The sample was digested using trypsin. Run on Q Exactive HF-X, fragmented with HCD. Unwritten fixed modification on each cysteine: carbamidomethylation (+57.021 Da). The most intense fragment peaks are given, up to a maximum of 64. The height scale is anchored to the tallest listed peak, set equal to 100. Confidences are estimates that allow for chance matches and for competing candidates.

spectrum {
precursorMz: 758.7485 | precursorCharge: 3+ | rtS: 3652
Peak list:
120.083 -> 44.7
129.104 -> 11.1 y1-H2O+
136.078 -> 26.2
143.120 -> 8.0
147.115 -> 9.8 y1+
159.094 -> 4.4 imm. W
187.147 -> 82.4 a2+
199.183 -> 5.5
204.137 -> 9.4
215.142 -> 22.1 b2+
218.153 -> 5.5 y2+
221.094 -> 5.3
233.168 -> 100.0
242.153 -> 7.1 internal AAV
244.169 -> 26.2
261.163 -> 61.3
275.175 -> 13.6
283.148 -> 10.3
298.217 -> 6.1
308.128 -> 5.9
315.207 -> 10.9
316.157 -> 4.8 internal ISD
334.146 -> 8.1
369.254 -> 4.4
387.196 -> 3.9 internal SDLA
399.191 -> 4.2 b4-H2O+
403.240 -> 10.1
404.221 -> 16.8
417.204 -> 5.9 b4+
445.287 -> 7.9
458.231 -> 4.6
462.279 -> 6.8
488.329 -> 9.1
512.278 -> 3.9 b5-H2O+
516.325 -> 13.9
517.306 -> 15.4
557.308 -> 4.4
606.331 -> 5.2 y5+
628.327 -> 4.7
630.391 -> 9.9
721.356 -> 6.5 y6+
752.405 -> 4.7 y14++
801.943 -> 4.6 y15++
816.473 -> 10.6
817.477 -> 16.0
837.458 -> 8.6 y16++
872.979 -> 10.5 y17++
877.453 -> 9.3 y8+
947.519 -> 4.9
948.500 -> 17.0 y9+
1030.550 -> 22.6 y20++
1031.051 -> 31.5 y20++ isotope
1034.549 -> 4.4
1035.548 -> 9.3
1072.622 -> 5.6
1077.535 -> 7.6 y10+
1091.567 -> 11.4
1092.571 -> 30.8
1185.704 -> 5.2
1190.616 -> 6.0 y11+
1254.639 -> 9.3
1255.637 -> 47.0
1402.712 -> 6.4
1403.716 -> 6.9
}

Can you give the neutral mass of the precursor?
By the relation M = (m/z − 1.00728) × 3, M is 2273.224 Da.

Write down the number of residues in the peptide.
Length: 22 residues.

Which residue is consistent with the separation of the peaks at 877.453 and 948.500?
Delta = 71.047; match: alanine (A) (residue mass 71.037).

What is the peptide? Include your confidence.
TISDLAAVANKLEAGVDTTWAK (prob. 99%)

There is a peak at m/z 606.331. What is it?
The signal at m/z 606.331 corresponds to y5+, namely the last 5 residues (TTWAK), charge 1+.

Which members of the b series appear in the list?
b2 and b4.